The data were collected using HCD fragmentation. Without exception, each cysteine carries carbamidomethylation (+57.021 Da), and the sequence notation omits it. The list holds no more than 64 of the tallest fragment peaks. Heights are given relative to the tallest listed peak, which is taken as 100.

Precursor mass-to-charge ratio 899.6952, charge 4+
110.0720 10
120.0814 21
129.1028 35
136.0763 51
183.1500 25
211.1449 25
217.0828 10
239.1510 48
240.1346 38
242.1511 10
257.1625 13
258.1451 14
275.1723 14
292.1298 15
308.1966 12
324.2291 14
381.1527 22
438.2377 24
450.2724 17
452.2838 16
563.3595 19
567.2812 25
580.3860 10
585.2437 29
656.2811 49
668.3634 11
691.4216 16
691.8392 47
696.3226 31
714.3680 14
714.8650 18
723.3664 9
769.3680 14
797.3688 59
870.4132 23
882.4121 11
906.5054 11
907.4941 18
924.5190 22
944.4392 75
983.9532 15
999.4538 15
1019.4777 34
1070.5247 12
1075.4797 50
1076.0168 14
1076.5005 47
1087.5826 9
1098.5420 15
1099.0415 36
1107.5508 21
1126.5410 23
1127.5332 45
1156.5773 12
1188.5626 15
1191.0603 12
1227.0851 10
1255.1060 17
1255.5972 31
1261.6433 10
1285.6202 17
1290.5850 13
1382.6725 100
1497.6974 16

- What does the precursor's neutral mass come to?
  The neutral mass is 3594.752 Da, from (m/z − 1.00728) × 4.

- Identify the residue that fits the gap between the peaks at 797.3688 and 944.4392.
  Gap of 147.0704 observed, consistent with residue mass 147.0684 for phenylalanine (F).

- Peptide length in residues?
  It contains 31 residues.

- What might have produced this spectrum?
  QKPIIQSEYGAETIAGFHQDPPLMFTEEYQK, 0.99

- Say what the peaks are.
  110.0720 -> imm(H) | 120.0814 -> imm(F) | 129.1028 -> y_1-H2O+ | 136.0763 -> imm(Y) | 183.1500 -> int(PI-CO) | 211.1449 -> int(PI) | 217.0828 -> int(SE) | 239.1510 -> b_2-H2O+ | 240.1346 -> b_2-NH3+ | 242.1511 -> int(IQ) | 257.1625 -> b_2+ | 258.1451 -> y_2-NH3+ | 275.1723 -> y_2+ | 292.1298 -> int(YQ) | 308.1966 -> int(PPL) | 324.2291 -> int(PII) | 381.1527 -> int(HQD) | 438.2377 -> y_3+ | 450.2724 -> b_4-NH3+ | 563.3595 -> b_5-NH3+ | 567.2812 -> y_4+ | 580.3860 -> b_5+ | 668.3634 -> int(PIIQSE) | 691.4216 -> b_6-NH3+ | 691.8392 -> y_11++ | 696.3226 -> y_5+ | 714.3680 -> b_13-H2O++ | 714.8650 -> b_13-H2O++ isotope | 723.3664 -> b_13++ | 797.3688 -> y_6+ | 906.5054 -> b_8-H2O+ | 907.4941 -> b_8-NH3+ | 924.5190 -> b_8+ | 944.4392 -> y_7+ | 983.9532 -> y_16++ | 1019.4777 -> y_17++ | 1075.4797 -> y_8+ | 1076.0168 -> y_18++ | 1087.5826 -> b_9+ | 1098.5420 -> b_20-H2O++ | 1099.0415 -> b_20-NH3++ | 1107.5508 -> b_20++ | 1126.5410 -> y_19++ | 1156.5773 -> y_30+++ | 1188.5626 -> y_9+ | 1191.0603 -> y_20++ | 1255.1060 -> y_22++ | 1255.5972 -> y_22++ isotope | 1285.6202 -> y_10+ | 1382.6725 -> y_11+ | 1497.6974 -> y_12+

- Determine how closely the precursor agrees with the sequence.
  m/z (calc) = 899.6908; error = +4.9 ppm.